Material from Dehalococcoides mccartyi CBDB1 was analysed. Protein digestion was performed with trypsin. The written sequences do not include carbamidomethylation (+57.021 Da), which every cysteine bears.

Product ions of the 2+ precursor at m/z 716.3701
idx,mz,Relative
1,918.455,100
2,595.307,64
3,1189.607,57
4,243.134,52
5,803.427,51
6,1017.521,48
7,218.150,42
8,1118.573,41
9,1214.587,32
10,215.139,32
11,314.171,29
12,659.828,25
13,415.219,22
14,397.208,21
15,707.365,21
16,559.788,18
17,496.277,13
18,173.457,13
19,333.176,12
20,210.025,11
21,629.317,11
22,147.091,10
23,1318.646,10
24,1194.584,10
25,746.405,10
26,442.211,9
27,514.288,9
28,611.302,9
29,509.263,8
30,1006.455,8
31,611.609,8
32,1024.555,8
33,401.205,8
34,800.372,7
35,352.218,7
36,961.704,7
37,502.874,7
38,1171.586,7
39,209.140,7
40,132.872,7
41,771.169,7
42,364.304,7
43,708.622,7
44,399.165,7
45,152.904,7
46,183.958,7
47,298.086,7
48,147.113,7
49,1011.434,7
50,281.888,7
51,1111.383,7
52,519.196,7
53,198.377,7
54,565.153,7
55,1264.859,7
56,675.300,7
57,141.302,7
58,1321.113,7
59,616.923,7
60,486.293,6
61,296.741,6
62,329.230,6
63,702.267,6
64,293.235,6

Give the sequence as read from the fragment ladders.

Precursor (2+) at m/z 716.3701: neutral mass 1430.726 Da.

We read the y series from the C-terminus, starting from water plus a proton (19.018):
y1 147.113: +128.095 = K
y2 218.150: +71.037 = A
y3 333.176: +115.026 = D
y(n) 746.405: +413.229 = residues not identified by this step
y(n) 803.427: +57.022 = G
y(n) 918.455: +115.028 = D
y(n) 1017.521: +99.066 = V
y(n) 1118.573: +101.052 = T
y(n) 1189.607: +71.034 = A
y(n) 1318.646: +129.039 = E
From the end of the y ladder to the whole peptide (MH+): 113.09 = L/I

Take a proton (1.007) as the start and read the b series from the N-terminus:
b2 243.134: +242.127 = a gap that fits E + L/I, or K + N (order open)
b3 314.171: +71.037 = A
b4 415.219: +101.048 = T
b5 514.288: +99.069 = V
b6 629.317: +115.029 = D
b(n) 1214.587: +585.270 = residues not identified by this step
Delta mass, final b ion to full peptide (MH+ minus water): 199.14 = a gap that fits A + K (order open)

The steps fix LEATVDG[413.229 Da]DAK, where a mass stands for residues that they leave open. Leu and Ile weigh the same, so both are written L.

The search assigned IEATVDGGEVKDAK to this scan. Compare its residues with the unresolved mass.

GEVK weighs 413.227, for the gap of 413.229.
Peptide mass: 1430.725 Da (calculated).

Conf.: firm, 99%
Fragment matches: y1 at 147.113 | a2 at 215.139 | y2 at 218.150 | b2 at 243.134 | b3 at 314.171 | y3 at 333.176 | b4-H2O at 397.208 | EATV internal at 401.205 | b4 at 415.219 | a5 at 486.293 | b5-H2O at 496.277 | y10++ at 509.263 | b5 at 514.288 | y11++ at 559.788 | y12++ at 595.307 | b6-H2O at 611.302 | b6 at 629.317 | y13++ at 659.828 | precursor-H2O++ at 707.365 | y7 at 746.405 | y8 at 803.427 | y9 at 918.455 | y10 at 1017.521 | y11 at 1118.573 | y12-H2O at 1171.586 | y12 at 1189.607 | b12 at 1214.587 | y13 at 1318.646